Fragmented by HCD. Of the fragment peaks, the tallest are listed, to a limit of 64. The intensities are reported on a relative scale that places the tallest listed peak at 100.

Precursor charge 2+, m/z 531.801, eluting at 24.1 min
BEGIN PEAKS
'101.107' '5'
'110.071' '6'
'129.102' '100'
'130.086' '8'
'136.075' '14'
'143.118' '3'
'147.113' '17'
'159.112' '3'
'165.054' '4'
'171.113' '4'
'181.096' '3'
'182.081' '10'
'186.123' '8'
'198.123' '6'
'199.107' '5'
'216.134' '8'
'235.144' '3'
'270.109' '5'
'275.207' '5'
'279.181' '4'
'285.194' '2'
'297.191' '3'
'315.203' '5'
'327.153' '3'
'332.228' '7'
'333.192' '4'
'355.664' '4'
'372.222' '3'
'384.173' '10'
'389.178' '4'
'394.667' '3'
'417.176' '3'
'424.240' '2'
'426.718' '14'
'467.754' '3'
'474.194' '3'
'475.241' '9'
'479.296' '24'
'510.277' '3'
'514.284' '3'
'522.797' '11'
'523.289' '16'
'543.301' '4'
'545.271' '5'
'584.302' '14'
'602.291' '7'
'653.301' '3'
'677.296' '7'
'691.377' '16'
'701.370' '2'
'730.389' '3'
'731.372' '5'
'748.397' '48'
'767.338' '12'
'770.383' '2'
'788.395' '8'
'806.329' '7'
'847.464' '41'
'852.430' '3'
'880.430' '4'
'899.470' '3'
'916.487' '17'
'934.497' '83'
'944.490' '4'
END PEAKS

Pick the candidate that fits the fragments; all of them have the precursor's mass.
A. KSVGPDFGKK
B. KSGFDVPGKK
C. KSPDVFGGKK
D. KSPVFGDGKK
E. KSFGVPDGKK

Best fit: A

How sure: near certain, 99%
Fragment annotation: 101.107 a1, 129.102 y1-H2O, 130.086 y1-NH3, 147.113 y1, 186.123 int GK, 198.123 b2-H2O, 199.107 b2-NH3, 216.134 b2, 235.144 b5^2, 270.109 int GPD, 275.207 y2, 297.191 b3-H2O, 315.203 b3, 332.228 y3, 333.192 int FGK, 372.222 b4, 417.176 int GPDF, 424.240 y8^2, 467.754 y9^2, 479.296 y4, 522.797 parent-H2O^2, 523.289 parent-NH3^2, 545.271 int PDFGK, 584.302 b6, 691.377 y6, 730.389 y7-H2O, 731.372 b7, 748.397 y7, 770.383 b8-H2O, 788.395 b8, 847.464 y8, 899.470 b9-NH3, 916.487 b9, 934.497 y9